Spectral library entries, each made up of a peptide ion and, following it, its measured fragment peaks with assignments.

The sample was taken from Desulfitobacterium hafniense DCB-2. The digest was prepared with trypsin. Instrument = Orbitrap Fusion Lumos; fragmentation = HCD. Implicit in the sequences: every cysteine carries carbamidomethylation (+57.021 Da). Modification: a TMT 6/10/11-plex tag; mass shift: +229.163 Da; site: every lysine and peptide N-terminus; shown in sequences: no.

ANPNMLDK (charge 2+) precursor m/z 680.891
-----
230.171:100 cleaved tag,
376.279:46 y1,
1203.643:37,
415.253:34 b2,
946.529:33 y6,
929.529:28,
301.209:24 b1,
985.504:17 b7,
491.307:16 y2,
1202.650:15,
230.178:15,
212.104:14 int. NP,
273.214:14 a1,
626.351:14 b4,
604.391:13 y3,
387.258:13 a2,
757.391:12 b5,
735.432:11 y4,
579.851:11,
1060.573:9 y7,
188.161:9,
178.252:8,
186.154:8,
176.160:7,
849.476:7 y5,
672.379:7 precursor-NH3^2,
729.397:7 a5,
343.145:7 int. PNM,
1131.608:6,
1185.624:6,
789.398:6,
512.307:6 b3,
870.475:5 b6,
1003.513:5,
574.415:5,
345.199:4,
598.355:4 a4,
195.077:3,
571.257:3 int. PNMLD,
475.347:3
-----
Confidence: near certain